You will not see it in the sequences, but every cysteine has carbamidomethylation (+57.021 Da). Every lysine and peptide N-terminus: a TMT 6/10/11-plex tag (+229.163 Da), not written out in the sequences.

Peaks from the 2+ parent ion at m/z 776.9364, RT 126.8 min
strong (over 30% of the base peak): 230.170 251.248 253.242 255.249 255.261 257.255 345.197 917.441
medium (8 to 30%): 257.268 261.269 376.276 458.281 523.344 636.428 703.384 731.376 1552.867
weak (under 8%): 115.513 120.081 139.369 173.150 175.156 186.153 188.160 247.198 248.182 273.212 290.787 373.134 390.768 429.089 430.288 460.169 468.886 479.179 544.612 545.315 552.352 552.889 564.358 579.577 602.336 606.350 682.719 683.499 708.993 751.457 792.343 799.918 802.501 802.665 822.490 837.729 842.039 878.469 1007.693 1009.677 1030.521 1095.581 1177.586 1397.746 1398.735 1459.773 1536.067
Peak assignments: [(917.44, "b7"), (230.17, "whole tag"), (345.20, "b1"), (1552.87, "parent"), (731.38, "b5"), (376.28, "y1"), (458.28, "b2"), (703.38, "a5"), (636.43, "y3"), (523.34, "y2"), (545.32, "b3"), (430.29, "a2"), (1030.52, "b8"), (822.49, "y5"), (1177.59, "b9"), (602.34, "b4"), (751.46, "y4"), (1095.58, "y8"), (120.08, "imm(F)"), (373.13, "int GEAD")]
Proposed sequence: DLSGEADIFK
Estimated probability: 99%
Other possibilities: none
Molecular formula: C64[13C]8H115N13[15N]2O22
Bond coverage: 9 of 9
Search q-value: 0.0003
Residues whose order the peaks leave open: none

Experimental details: Organism(s): Cyprinodon variegatus. Recorded for this sample: run type: fraction series; material: liver; sex: male; TMT mix: 5 ethinyl estradiol 100 ng/L pools and 5 solvent control (DMSO) pools; time: 7 days exposure. Digested with trypsin. Instrument for these spectra: LTQ Orbitrap Elite.